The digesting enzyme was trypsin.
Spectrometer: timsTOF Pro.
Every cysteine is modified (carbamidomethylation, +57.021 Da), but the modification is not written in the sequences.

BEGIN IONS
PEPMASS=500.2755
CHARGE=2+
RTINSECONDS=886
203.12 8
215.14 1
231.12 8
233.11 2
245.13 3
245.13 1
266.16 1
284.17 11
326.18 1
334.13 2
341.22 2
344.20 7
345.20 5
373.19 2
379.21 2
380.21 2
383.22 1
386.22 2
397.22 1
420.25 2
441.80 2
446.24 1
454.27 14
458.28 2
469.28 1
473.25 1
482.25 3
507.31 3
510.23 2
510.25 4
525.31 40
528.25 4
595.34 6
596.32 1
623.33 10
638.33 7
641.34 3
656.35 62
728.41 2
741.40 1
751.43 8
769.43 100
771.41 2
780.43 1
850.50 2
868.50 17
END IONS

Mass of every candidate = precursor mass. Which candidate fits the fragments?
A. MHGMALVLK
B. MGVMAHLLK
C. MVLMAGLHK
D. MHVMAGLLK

Selected: C, MVLMAGLHK. The counts of b and y ions that match are 1 for A, 1 for B, 8 for C and 1 for D.

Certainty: near certain
Matched peaks: 284.17: y2 +HK; 454.27: y4 +GL; 525.31: y5 +A; 656.35: y6 +M; 769.43: y7 +L; 868.50: y8 +V; 231.12: b2 +MV; 344.20: b3 +L; 203.12: a2; 373.19: internal-LMAG; 379.21: internal-AGLH